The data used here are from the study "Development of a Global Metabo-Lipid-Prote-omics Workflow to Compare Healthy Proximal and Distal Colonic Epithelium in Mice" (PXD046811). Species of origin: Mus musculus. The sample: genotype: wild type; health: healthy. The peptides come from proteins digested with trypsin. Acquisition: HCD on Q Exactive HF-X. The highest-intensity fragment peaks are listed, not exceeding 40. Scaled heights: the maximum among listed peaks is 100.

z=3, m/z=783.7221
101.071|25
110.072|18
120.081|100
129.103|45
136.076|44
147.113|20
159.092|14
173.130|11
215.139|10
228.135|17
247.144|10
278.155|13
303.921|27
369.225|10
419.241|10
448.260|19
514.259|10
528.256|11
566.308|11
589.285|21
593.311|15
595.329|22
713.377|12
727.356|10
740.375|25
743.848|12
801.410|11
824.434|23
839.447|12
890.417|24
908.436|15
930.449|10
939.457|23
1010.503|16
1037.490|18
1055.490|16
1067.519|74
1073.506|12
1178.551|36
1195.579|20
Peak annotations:
- 101.071: imm. Q
- 120.081: imm. F
- 129.103: y1-H2O
- 136.076: imm. Y
- 147.113: y1
- 159.092: imm. W
- 228.135: internal-VQ
- 247.144: internal-FV
- 278.155: y2
- 448.260: y4
- 528.256: b8^2
- 589.285: y11-H2O^2
- 595.329: y5
- 727.356: b6-H2O
- 824.434: y7
- 890.417: b7-H2O
- 908.436: b7
- 939.457: y8
- 1010.503: y9
- 1037.490: b8-H2O
- 1055.490: b8
- 1067.519: y10
- 1178.551: y11-NH3
- 1195.579: y11
Rank 1: EWKGPFYFVQGADTQFGLMK
Probability correct: 99%
Precursor error: +6.2 ppm
Matched intensity: 75%
Cleavages seen: 11 of 19
From protein: Serine/threonine-protein phosphatase CPPED1 (Cpped1, Q8BFS6)
Species: Mus musculus
Neutral mass: 2348.144 Da
Order taken from the database: E1-Y7, T14-Q15, G17-L18